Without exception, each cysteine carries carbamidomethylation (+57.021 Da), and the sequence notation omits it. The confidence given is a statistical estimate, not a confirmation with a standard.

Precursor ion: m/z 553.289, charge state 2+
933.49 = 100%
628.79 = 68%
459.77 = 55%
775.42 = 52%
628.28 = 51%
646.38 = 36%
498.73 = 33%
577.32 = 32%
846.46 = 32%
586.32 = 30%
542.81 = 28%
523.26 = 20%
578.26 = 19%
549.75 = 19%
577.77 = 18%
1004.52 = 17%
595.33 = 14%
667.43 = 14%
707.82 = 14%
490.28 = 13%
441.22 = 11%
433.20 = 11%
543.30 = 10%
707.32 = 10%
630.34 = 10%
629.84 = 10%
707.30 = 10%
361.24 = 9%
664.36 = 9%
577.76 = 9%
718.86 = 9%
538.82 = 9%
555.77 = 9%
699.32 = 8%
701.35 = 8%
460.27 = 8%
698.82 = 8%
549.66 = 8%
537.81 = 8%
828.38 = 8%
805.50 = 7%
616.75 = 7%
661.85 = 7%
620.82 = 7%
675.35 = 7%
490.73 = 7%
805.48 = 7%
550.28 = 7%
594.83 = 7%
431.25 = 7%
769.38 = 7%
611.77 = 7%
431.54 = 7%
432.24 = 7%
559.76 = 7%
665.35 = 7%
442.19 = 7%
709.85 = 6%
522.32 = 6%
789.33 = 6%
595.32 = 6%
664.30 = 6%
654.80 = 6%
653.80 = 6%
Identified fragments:
361.24 → y3
490.28 → y4
646.38 → y6
775.42 → y7
846.46 → y8
933.49 → y9
1004.52 → y10
442.19 → b5-H2O
828.38 → b9-H2O
Leading candidate: TASAEGVETLK - firm
Explained intensity: 27%
Bond coverage: 7 of 10
From protein: Vitamin B12 import ATP-binding protein BtuD (NEF87_000726, A0ABY6HLQ3)
Residues: 158-168
Order not fixed by the main ion series: G6-V7, T9-K11

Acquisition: Sample: Candidatus Lokiarchaeum ossiferum. The study asks which proteins interact with the archaeal actin homologue (Lokiactin) in the Asgard archaeon Candidatus Lokiarchaeum ossiferum, as part of work on actin-dependent protrusion dynamics and crawling motility. Formaldehyde-crosslinked enrichment cultures were lysed, and Lokiactin complexes were immunoprecipitated with an anti-Lokiactin antibody, with IgG beads as the negative control, in replicate pull-downs. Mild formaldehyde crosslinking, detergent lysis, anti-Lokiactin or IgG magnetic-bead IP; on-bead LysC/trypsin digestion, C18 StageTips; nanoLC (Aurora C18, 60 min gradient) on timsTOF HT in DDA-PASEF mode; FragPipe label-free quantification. Sample conditions: material: formaldehyde-crosslinked cell lysate; treatment: anti-Lokiactin antibody pull-down; extract: immunoprecipitation, on-bead digest. The sample was digested using trypsin. Spectrometer: timsTOF HT.